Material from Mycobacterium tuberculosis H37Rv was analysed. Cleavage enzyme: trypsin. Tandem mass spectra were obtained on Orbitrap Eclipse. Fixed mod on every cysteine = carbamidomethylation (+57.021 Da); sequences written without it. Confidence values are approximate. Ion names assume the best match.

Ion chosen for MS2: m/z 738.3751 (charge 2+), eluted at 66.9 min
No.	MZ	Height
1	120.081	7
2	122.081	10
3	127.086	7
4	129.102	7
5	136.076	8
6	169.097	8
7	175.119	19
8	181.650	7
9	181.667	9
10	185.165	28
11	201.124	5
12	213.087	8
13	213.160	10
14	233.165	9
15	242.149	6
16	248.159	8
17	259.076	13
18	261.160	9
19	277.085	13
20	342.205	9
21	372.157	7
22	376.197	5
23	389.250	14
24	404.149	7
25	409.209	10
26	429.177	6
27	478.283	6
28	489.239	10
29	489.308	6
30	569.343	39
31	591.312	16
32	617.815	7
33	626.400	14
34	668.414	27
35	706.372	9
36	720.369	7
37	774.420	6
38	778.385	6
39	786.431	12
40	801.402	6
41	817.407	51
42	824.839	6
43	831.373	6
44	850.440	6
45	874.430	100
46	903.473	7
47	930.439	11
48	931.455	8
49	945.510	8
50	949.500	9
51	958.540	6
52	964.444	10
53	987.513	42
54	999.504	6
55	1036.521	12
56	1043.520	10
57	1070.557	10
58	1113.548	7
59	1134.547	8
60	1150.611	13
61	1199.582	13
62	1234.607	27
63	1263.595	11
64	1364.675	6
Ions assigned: y1 = 175.119 | a2 = 185.165 | b2 = 213.160 | int(EM[+15.9949]-H2O) = 259.076 | int(EM[+15.9949]) = 277.085 | b3 = 342.205 | y3 = 389.250 | y7++ = 409.209 | b4 = 489.239 | y5 = 591.312 | precursor-CH4SO++ = 706.372 | y7 = 817.407 | y8 = 874.430 | y9 = 987.513 | y10-CH4SO = 1070.557 | y10 = 1134.547 | y11 = 1263.595
Peptide matches:
* LVEM[+15.9949]LGPESDTLR (confident, 99%)
Modified residues: oxidation on M4; Molecular formula: C62H106N16O23S; Theoretical neutral mass: 1474.7337 Da; Precursor error: +1.3 ppm; Explained intensity: 46%; Bond coverage: 8 of 12; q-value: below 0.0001; Protein match: Uncharacterized protein Rv2926c (Rv2926c, P9WL17); Organism: Mycobacterium tuberculosis
Looks chimeric with: KANAQHTVVTQSYCPLALGR (3+), giving y6 = 626.400 | y7 = 786.431 | y8 = 949.500 | y9 = 1036.521